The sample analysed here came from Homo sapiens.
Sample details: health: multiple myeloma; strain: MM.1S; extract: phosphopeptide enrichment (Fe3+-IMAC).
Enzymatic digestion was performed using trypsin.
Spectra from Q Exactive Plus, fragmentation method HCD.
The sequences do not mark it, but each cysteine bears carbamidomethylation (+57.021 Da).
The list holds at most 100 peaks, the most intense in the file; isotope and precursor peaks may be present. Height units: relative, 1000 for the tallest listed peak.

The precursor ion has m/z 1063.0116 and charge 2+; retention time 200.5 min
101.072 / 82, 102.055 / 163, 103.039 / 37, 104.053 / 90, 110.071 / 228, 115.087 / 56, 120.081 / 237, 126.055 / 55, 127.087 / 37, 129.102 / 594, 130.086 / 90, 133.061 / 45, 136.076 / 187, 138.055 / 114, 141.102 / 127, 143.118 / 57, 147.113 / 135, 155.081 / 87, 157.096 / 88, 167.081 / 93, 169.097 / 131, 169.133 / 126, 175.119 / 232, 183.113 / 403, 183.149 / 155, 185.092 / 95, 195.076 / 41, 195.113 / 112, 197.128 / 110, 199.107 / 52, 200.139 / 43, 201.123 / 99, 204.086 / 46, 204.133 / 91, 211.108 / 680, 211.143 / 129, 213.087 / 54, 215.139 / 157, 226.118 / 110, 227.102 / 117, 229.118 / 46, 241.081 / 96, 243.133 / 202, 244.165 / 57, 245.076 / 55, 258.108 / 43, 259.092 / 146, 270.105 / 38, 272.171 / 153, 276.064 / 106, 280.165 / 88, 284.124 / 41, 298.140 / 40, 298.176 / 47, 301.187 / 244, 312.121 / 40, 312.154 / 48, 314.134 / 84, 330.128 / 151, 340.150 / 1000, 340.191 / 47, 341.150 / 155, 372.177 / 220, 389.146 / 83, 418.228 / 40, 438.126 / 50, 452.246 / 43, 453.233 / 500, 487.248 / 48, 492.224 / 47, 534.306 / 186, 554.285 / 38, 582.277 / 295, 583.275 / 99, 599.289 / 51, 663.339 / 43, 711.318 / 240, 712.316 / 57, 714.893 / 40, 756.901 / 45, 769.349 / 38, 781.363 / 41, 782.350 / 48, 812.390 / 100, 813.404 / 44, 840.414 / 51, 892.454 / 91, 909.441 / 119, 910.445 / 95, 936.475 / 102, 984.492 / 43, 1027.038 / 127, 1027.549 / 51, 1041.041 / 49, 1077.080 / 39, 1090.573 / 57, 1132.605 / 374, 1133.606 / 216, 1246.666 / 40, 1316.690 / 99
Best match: [Acetyl]-S[Phospho]VELEEALPVTTAEGMAKK, 0.99
Modifications: acetylation on the N-terminus and phosphorylation on S1
Calculated mass: 2124.0062 Da
Precursor error: +1.2 ppm
From protein: Histone H1.10 (H1-10, Q92522)
Protein's organism: Homo sapiens
Neutral mass: 2124.009 Da
Order not shown by the fragments: S1-E3, L4-L8, P9-V10, T11-E14, G15-K18
Fragment assignments: immonium E 102.055, immonium M 104.053, y1-H2O 129.102, y1-NH3 130.086, y1 147.113, b2-H3PO4 211.108, AEG internal 258.108, PVT-H2O internal 280.165, PVT internal 298.176, EEA-H2O internal 312.121, EEA internal 330.128, b3-H3PO4 340.150, b3-H3PO4 iso1 341.150, ELE internal 372.177, AEGM internal 389.146, b3 438.126, b4-H3PO4 453.233, y5 534.306, b5-H3PO4 582.277, b5-H3PO4 iso1 583.275, b6-H3PO4 711.318, b6-H3PO4 iso1 712.316, b7-H3PO4 782.350, y9 936.475, y11 1132.605, y11 iso1 1133.606